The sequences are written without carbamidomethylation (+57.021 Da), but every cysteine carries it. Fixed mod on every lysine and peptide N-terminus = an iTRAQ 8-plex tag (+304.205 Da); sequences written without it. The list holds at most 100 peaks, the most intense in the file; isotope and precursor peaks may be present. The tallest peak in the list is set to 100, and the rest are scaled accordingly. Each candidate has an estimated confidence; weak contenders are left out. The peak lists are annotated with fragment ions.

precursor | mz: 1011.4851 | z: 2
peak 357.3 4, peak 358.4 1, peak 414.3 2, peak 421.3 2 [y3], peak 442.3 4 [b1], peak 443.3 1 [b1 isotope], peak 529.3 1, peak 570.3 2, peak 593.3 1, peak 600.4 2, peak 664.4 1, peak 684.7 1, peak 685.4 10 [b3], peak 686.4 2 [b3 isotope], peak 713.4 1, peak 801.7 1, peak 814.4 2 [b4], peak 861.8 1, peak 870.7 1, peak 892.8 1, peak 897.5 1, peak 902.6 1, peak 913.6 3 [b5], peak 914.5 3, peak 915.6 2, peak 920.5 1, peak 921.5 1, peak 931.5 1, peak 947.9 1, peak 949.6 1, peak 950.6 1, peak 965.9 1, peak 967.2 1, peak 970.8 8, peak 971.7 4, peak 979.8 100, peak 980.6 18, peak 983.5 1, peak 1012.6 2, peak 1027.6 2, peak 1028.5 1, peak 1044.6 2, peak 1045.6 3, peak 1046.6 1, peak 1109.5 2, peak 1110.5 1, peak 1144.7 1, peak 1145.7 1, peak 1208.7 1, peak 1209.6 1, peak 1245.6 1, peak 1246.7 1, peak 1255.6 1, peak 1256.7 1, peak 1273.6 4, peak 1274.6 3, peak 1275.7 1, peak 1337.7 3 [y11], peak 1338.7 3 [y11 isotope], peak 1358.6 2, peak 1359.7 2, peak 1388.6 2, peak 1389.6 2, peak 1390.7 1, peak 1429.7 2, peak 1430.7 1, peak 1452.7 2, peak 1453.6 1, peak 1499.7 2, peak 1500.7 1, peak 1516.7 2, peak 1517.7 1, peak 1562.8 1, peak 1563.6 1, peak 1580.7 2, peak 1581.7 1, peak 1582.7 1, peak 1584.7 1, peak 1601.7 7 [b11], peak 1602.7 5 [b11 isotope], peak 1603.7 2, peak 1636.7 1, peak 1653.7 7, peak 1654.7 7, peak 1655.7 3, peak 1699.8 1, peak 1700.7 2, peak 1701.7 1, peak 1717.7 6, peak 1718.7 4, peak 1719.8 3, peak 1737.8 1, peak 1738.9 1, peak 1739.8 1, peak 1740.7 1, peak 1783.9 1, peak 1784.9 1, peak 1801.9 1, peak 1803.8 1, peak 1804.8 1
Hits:
1) HQDEVNW[Dioxidation]IAGDVM[Oxidation]R (low, 40%)
Observed mass: 2020.956 Da

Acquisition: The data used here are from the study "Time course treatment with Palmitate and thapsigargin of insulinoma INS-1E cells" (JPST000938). Species of origin: Rattus rattus. Sample conditions: material: INS-1E insulinoma cells; strain: INS-1E. The protein sample was treated with trypsin for digestion. MS instrument: LTQ Orbitrap Velos | fragmentation: CID. Low-resolution MS/MS; allow 0.5 m/z on fragment masses.